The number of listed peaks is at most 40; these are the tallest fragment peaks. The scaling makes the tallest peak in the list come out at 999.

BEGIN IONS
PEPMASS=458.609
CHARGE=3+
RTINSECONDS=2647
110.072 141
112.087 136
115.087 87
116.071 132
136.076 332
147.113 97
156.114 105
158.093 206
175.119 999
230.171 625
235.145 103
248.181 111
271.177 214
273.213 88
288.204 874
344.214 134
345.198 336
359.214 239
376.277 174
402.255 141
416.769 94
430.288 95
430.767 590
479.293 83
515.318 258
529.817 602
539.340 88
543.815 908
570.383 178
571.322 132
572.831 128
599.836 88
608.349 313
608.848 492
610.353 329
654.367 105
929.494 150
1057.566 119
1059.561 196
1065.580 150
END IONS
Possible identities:
1. [+229.1629]-DTK[+229.1629]GPEIR | firm, 99%
Modified residues: a TMT 6/10/11-plex tag on the N-terminus and a TMT 6/10/11-plex tag on K3
Chemical formula: C54[13C]8H106N14[15N]2O18
Theoretical neutral mass: 1372.8080 Da
Matched intensity: 53%
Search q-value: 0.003
Measured neutral mass: 1372.805 Da
Termini: one end was not made by the enzyme
Assignments:
- imm. R-17, 112.087
- y1-17, 158.093
- y1, 175.119
- tag ion, 230.171
- y2-17, 271.177
- y2, 288.204
- b1, 345.198
- b3^2, 402.255
- b4^2, 430.767
- b5^2, 479.293
- y7^2, 515.318
- b6^2, 543.815
- y5, 571.322

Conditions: Material from Saccharomyces cerevisiae was analysed. Sample conditions: strain: BY4743 (diploid); material: isolated nuclei. Digestion of the proteins employed trypsin. The mass spectrometer was Q Exactive.